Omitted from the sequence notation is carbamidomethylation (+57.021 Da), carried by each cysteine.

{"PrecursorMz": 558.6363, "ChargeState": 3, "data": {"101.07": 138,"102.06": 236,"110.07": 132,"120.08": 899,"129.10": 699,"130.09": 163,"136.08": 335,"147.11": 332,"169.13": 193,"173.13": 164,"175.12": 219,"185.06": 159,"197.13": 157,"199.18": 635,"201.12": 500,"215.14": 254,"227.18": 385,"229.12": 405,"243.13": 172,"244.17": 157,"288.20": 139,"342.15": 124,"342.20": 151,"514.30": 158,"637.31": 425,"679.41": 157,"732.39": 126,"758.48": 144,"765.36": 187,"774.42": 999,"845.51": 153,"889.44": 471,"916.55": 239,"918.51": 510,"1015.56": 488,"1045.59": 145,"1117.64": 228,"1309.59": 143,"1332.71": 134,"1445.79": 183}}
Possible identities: {"VEIESAEASGALELKK": "90%"}
Molecular formula: C72H124N18O27
Bond coverage: 7 of 15
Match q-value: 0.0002
Protein's organism: Trypanosoma brucei
Precursor neutral mass: 1672.887 Da
Order taken from the database: V1-E2, E4-A6, G10-K15
Peak labels: 102.06 Imm-E; 129.10 y1-18; 130.09 y1-17; 147.11 y1; 201.12 a2; 229.12 b2; 342.20 b3; 514.30 y10-18^2; 758.48 y7; 845.51 y8; 916.55 y9; 1045.59 y10; 1332.71 y13; 1445.79 y14

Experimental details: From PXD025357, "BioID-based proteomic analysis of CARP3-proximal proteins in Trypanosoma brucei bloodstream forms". The material is from Trypanosoma brucei. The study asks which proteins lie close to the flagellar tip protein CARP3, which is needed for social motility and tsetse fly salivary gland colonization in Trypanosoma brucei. Experimental condition: material: cells; time: bloodstream form. Proteins were digested with trypsin. The mass spectrometer was Q Exactive. Fragments with a clear isotope pattern were recalculated as singly charged ions.